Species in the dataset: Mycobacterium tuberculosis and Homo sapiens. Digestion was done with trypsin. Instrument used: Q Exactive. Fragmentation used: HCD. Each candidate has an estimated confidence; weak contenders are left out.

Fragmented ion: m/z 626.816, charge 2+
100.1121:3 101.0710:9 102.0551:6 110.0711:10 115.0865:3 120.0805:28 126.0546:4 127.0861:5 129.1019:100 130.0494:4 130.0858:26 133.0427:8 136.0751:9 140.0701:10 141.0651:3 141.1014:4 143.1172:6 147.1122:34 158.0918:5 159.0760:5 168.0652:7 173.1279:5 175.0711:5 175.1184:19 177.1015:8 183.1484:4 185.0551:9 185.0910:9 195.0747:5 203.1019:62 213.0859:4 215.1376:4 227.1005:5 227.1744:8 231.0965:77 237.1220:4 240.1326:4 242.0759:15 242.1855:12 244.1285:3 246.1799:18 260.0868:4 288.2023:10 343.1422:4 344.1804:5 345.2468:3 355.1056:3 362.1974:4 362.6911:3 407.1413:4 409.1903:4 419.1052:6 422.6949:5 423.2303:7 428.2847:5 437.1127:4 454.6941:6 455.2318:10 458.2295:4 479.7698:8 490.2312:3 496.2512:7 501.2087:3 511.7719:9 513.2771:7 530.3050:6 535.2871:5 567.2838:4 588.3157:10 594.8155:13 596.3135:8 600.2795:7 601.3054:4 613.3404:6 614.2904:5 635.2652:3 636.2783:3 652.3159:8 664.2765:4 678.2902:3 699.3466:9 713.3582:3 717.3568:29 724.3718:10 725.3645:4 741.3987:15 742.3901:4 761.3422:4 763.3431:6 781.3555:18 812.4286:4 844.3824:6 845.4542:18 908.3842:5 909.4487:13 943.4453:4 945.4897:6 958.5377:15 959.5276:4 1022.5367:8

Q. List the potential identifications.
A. {"TELKEC(cam)M(ox)VVK": "99%"}

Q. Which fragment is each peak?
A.
- imm. E, 102.06
- y1-H2O, 129.10
- y1-NH3, 130.09
- imm. C(cam), 133.04
- y1, 147.11
- a2, 203.10
- b2-H2O, 213.09
- b2, 231.10
- y2, 246.18
- b3, 344.18
- y3, 345.25
- C(cam)M(ox)V internal, 407.14
- EC(cam)M(ox)-H2O internal, 419.11
- y7-CH4SO++, 423.23
- y4-CH4SO, 428.28
- EC(cam)M(ox) internal, 437.11
- b7++, 454.69
- y7++, 455.23
- y8-CH4SO++, 479.77
- y8++, 511.77
- y9-H2O++, 567.28
- y5-CH4SO, 588.32
- parent-CH4SO++, 594.82
- y5, 652.32
- y6-CH4SO, 717.36
- b6, 761.34
- y6-H2O, 763.34
- y6, 781.36
- b7-CH4SO, 844.38
- y7-CH4SO, 845.45
- b7, 908.38
- y7, 909.45
- b8-CH4SO, 943.45
- y8-CH4SO, 958.54
- y8, 1022.54

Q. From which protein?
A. Prolactin-inducible protein (PIP, P12273, Homo sapiens), residues 60 to 69.

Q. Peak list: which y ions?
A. y1, y2, y3, y5, y6, y7 and y8.

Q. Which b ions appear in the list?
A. b2, b3, b6 and b7.